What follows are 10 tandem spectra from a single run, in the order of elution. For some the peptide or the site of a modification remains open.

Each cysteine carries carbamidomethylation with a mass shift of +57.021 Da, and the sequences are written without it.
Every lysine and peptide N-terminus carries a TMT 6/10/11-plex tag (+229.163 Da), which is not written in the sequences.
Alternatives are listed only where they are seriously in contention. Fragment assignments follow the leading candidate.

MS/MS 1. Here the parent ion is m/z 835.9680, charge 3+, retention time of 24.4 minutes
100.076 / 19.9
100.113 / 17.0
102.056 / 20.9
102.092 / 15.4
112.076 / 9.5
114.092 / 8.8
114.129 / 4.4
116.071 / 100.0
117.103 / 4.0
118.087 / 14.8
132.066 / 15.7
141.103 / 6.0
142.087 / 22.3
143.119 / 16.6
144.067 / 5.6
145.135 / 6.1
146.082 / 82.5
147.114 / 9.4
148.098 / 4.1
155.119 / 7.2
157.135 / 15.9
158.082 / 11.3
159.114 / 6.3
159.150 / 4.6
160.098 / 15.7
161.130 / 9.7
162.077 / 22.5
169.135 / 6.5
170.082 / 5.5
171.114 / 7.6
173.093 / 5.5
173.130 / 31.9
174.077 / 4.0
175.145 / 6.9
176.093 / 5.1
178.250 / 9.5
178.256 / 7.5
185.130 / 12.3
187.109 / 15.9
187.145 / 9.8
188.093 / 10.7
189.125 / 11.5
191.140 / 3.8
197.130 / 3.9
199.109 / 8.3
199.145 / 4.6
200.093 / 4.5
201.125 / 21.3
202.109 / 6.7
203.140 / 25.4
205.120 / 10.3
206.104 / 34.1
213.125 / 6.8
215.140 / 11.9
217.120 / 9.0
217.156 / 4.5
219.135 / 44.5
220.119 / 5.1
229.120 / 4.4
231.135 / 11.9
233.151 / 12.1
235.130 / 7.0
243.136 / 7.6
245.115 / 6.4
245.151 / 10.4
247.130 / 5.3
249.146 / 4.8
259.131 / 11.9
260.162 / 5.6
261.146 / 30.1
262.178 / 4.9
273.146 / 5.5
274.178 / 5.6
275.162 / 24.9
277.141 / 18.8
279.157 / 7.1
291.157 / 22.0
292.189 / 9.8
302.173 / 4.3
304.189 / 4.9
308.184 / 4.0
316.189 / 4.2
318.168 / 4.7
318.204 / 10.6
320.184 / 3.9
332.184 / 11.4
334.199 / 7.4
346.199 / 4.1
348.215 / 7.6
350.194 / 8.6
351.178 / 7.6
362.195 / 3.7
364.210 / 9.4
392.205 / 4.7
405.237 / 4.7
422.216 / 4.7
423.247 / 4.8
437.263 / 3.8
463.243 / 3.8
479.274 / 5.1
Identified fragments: no ion series assigned
Peptide matches: no reliable match

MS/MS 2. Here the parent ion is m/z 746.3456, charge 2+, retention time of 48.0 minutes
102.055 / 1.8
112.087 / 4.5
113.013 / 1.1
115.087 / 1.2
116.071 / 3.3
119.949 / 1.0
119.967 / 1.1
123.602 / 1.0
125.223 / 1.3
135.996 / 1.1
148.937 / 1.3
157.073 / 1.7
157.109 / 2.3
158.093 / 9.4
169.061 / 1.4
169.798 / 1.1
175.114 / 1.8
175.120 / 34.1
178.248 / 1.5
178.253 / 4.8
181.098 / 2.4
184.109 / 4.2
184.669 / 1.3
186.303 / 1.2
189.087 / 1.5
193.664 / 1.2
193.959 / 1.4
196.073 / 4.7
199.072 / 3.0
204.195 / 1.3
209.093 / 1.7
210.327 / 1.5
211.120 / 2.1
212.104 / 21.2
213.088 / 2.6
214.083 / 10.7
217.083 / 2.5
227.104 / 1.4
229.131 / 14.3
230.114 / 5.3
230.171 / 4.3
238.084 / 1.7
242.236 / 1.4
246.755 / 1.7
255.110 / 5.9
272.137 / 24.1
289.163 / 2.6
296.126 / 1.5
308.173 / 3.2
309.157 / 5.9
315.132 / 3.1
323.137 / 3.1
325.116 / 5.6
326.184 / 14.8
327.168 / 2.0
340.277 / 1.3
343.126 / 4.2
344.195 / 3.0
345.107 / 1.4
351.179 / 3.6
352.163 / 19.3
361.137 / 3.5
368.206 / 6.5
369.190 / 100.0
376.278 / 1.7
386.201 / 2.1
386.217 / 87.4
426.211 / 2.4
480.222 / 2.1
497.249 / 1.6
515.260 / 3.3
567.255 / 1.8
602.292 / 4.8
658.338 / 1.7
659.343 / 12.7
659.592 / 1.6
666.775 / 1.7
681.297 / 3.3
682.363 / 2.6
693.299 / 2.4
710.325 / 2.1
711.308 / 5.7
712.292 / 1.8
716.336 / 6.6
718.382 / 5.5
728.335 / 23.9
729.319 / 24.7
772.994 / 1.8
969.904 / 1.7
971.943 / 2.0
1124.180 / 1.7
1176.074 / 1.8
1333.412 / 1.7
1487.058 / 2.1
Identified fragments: no ion series assigned
Peptide matches: unknown

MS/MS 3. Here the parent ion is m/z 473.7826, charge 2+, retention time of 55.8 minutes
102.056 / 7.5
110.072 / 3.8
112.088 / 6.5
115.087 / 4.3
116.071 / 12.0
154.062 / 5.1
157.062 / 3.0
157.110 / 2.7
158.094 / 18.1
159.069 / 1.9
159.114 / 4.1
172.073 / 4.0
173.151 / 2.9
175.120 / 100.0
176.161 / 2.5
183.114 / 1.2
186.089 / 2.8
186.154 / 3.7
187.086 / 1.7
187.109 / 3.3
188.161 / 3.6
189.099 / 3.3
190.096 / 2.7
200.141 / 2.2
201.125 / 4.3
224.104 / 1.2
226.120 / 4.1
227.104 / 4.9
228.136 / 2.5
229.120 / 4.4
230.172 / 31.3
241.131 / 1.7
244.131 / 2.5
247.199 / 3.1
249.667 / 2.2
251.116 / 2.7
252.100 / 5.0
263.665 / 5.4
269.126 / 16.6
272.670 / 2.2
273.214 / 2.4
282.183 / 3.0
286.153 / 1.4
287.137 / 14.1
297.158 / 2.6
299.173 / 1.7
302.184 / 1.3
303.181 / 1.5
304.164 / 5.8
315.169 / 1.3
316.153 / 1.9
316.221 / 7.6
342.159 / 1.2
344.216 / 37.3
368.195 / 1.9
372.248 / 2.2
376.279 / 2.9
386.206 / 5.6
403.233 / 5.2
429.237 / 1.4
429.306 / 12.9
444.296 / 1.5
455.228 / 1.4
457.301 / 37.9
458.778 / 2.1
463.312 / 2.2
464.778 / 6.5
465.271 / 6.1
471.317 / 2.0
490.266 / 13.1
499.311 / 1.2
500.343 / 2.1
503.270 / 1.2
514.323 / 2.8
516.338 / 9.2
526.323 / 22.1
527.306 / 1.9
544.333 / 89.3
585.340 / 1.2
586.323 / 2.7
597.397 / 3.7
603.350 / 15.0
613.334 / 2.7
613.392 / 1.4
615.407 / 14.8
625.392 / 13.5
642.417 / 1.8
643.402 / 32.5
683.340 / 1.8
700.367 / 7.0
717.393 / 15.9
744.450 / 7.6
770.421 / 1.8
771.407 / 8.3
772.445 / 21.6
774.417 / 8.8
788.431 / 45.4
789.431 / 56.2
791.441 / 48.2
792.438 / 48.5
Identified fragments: no ion series assigned
Peptide matches: unidentified

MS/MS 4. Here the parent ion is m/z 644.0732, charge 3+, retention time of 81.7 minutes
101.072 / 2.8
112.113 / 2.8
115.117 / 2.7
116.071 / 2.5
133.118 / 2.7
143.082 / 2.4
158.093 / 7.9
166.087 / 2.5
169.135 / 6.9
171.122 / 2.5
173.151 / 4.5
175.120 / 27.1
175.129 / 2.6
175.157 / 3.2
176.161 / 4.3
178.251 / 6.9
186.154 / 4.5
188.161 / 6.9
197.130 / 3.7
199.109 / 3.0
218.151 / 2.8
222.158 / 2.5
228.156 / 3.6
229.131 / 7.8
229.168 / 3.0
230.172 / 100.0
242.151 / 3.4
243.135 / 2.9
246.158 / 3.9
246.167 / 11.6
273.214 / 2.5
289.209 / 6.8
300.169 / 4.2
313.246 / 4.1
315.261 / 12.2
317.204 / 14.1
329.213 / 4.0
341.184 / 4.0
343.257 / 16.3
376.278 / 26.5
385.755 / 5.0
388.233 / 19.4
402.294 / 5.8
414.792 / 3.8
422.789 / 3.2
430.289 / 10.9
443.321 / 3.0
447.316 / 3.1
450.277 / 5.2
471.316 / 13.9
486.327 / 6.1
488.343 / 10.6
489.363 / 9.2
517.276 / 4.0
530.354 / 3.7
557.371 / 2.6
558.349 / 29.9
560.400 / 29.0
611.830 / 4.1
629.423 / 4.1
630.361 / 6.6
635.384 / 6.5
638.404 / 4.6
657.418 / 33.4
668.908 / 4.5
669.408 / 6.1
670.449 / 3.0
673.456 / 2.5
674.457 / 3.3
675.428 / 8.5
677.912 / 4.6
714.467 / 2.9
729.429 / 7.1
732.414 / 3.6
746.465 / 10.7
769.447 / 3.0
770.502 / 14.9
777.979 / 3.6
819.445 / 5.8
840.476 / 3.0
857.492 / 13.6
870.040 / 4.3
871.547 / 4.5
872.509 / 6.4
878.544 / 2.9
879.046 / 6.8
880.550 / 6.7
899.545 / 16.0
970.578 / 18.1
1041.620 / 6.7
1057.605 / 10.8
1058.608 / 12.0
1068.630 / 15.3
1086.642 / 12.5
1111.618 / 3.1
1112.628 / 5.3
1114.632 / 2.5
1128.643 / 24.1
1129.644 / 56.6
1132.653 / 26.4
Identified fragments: no ion series assigned
Peptide matches: no peptide assigned
Seems to contain ions of: SLQVIEAAAR (2+), giving y1 175.120, y2 246.158, y4 388.233, b2 430.289, y5 517.276, b3 558.349, y6 630.361, b4 657.418, y7 729.429, b5 770.502, b6 899.545, b7 970.578, b8 1041.620

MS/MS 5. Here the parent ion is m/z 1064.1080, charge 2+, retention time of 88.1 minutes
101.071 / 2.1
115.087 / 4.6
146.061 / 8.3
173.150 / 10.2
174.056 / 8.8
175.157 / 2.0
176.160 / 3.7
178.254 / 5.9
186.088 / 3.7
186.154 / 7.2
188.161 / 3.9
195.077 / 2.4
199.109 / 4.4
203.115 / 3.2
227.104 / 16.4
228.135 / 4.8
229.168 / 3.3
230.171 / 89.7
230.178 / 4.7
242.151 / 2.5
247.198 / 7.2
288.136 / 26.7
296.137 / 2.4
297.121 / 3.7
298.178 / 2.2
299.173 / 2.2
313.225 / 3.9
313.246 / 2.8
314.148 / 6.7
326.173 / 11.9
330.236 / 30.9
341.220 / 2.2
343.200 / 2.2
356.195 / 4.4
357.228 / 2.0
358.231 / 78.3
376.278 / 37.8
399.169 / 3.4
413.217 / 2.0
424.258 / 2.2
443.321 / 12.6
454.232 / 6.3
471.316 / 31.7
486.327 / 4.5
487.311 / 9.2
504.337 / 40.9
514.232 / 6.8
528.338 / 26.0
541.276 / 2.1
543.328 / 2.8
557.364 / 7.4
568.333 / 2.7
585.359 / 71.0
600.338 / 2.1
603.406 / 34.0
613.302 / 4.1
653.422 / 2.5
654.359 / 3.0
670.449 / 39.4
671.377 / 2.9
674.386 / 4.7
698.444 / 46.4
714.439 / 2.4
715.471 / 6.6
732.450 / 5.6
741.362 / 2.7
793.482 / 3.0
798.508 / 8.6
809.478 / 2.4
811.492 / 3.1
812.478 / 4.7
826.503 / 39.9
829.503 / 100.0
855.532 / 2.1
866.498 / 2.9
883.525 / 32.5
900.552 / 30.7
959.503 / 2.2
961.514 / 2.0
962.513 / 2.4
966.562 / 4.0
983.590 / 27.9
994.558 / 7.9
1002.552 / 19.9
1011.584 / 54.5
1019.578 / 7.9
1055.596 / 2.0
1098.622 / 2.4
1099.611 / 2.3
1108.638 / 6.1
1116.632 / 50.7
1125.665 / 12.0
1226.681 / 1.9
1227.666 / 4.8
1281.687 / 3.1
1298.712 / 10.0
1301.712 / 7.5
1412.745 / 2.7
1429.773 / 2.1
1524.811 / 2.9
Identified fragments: no ion series assigned
Peptide matches: unassigned

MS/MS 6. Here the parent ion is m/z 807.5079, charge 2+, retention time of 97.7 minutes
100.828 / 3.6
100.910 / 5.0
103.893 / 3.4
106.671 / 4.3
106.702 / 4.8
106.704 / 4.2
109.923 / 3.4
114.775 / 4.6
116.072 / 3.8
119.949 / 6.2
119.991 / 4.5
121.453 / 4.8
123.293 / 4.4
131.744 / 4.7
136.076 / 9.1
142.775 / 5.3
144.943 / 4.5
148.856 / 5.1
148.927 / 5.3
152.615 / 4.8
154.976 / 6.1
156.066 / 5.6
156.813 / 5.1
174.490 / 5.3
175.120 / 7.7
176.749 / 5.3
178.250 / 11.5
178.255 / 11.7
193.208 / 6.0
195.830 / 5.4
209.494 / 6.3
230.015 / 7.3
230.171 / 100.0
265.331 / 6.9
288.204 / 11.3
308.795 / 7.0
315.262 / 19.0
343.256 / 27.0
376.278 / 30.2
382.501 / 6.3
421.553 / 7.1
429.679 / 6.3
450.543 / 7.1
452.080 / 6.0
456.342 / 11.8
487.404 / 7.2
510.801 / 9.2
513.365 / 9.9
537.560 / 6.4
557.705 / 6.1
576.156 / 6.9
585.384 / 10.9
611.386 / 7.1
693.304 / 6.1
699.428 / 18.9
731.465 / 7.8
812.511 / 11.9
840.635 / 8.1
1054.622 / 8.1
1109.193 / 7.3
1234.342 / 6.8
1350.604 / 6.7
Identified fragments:
376.278 y1
731.465 y5
343.256 b1
456.342 b2
585.384 b3
699.428 b4
812.511 b5
1054.622 b8
315.262 a1
230.171 cleaved tag
Peptide matches:
1) IIENLAGNAIK: high

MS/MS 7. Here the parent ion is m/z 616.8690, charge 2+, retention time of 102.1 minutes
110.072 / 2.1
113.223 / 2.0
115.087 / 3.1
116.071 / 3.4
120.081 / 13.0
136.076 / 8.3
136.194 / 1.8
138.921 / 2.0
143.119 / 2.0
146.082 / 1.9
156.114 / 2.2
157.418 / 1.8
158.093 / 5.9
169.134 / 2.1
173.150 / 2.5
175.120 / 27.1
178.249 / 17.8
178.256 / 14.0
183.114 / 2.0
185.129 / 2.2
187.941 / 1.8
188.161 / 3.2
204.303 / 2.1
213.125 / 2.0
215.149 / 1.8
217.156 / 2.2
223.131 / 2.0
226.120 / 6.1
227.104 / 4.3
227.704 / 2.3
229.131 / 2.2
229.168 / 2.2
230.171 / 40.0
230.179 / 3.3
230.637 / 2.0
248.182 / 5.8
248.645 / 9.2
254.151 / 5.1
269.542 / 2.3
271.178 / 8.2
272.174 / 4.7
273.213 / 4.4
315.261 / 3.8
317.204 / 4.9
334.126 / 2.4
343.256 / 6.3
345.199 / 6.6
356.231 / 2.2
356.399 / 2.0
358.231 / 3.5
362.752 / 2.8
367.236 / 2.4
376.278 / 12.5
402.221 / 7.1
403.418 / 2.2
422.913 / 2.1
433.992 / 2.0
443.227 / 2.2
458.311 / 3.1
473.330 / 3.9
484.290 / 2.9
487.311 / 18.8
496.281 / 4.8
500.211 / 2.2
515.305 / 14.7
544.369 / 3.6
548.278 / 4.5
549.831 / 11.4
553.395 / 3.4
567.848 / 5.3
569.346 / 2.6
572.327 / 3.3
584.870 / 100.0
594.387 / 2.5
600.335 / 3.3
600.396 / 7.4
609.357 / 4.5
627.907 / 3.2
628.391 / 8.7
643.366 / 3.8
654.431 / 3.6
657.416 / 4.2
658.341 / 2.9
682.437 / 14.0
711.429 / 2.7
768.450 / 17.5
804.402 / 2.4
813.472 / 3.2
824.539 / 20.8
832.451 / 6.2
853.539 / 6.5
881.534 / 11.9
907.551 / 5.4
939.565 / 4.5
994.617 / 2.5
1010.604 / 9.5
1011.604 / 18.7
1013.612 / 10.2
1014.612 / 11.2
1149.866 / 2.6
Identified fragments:
175.120 y1
458.311 y4
345.199 b1
402.221 b2
515.305 b3
628.391 b4
832.451 b6
158.093 y1-NH3
271.178 y2-NH3
654.431 y6-CH4SO
824.539 y8-CH4SO
711.429 b5-CH4SO
768.450 b6-CH4SO
881.534 b7-CH4SO
994.617 b8-CH4SO
317.204 a1
487.311 a3
600.396 a4
584.870 precursor-CH4SO(2+)
230.171 cleaved tag
Peptide matches:
1) DGILM(+15.99)GLLR: high

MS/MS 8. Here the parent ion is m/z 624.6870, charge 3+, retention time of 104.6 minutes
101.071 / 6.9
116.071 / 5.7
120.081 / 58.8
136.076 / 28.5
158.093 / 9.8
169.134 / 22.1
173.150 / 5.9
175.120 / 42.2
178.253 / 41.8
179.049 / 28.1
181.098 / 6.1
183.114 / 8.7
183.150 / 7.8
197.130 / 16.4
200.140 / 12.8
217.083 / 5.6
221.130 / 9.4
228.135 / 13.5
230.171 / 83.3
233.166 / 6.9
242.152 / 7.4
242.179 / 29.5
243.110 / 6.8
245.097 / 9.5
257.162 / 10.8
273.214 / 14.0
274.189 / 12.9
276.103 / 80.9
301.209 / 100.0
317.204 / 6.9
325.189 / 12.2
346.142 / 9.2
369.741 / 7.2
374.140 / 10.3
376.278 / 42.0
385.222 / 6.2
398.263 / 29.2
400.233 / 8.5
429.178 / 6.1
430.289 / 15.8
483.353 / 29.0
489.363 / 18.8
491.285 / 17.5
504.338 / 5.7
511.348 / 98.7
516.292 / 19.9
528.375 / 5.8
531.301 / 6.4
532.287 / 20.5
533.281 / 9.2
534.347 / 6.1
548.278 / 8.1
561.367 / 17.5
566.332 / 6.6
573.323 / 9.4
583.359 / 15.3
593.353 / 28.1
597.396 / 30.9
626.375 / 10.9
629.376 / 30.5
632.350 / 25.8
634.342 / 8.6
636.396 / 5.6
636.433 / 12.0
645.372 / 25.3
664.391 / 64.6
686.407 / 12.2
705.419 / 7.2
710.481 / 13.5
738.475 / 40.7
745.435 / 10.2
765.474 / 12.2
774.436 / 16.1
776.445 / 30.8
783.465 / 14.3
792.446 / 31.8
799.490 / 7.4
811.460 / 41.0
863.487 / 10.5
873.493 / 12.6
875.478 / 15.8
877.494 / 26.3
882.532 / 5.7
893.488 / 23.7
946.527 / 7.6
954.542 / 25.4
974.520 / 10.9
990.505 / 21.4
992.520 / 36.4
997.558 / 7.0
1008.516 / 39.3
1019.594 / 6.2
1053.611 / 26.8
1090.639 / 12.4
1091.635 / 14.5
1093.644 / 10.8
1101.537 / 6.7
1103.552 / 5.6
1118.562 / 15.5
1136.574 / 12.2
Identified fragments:
376.278 y1
489.363 y2
636.433 y3
765.474 y4
491.285 b2
705.419 b4
792.446 b5
863.487 b6
532.287 y7-NH3(2+)
774.436 b5-H2O
120.081 immonium F
230.171 cleaved tag
Peptide matches:
1) FNLTSAPM(+15.99)EFIK: high

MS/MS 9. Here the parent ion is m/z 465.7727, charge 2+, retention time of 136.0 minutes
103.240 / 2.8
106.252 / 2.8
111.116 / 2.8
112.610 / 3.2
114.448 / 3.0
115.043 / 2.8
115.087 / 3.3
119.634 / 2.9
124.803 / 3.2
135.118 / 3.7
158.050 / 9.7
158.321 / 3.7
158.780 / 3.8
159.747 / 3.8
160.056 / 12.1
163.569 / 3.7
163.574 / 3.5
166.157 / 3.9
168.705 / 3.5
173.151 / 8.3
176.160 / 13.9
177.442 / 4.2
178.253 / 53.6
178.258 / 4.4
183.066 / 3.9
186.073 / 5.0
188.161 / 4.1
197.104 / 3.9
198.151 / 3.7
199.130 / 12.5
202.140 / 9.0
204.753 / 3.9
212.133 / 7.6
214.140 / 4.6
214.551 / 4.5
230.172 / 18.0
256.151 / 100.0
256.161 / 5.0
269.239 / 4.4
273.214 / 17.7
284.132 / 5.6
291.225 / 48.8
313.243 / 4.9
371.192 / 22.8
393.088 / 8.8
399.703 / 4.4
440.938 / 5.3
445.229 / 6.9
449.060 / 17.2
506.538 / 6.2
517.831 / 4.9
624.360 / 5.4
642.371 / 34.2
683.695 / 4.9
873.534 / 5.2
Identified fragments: no ion series assigned
Peptide matches: no confident match

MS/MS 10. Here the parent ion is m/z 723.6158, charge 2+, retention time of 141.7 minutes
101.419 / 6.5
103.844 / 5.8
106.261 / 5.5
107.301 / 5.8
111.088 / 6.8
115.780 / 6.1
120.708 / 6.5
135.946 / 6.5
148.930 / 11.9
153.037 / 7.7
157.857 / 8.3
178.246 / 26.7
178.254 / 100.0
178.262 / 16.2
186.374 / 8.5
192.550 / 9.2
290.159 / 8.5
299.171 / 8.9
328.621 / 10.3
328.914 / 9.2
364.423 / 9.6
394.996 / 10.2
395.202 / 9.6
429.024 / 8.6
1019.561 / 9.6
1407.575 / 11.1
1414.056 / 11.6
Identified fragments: no ion series assigned
Peptide matches: none found

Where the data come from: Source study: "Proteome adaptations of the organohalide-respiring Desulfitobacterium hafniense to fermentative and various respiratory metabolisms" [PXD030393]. Sample from Desulfitobacterium hafniense DCB-2. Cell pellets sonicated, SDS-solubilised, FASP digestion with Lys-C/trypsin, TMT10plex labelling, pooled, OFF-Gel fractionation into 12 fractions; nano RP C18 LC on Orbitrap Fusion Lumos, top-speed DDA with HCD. Recorded for this sample: strain: DCB-2; material: cells; extract: OFF-Gel peptide fraction; fraction: 07. The digestion used trypsin. Acquired on Orbitrap Fusion Lumos with HCD.